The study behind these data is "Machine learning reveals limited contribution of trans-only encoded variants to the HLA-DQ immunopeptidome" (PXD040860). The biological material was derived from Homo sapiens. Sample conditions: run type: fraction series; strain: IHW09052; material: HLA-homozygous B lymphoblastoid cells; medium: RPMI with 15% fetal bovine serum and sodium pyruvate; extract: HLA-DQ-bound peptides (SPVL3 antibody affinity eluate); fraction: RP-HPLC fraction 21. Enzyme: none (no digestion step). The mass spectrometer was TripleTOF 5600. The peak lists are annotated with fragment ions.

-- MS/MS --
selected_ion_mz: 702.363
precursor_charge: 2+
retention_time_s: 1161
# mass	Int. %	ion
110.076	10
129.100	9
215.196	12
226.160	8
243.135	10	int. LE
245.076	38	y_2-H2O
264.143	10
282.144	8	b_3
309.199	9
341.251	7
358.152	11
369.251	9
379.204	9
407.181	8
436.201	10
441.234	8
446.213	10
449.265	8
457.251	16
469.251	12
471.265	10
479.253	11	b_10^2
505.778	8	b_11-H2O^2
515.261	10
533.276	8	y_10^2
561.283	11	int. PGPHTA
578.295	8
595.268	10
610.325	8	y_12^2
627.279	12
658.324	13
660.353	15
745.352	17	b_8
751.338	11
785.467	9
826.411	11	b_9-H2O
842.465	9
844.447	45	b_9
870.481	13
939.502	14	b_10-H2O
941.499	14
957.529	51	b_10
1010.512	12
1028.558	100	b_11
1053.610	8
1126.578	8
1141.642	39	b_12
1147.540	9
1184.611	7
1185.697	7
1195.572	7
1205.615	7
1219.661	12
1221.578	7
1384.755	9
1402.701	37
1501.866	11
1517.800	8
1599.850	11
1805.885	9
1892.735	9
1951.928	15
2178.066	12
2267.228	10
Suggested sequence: SPPGPHTAVLALED
Reliability: confident
Next best: none
Modified residues: none | Formula: C62H98N16O21 | Calculated mass: 1402.7092 Da | Intensity explained: 42% | Bonds covered: 8 of 13 | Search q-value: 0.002 | Source protein: Low-density lipoprotein receptor-related protein 10 (LRP10, Q7Z4F1) | Residues: 674-687 | Protein's organism: Homo sapiens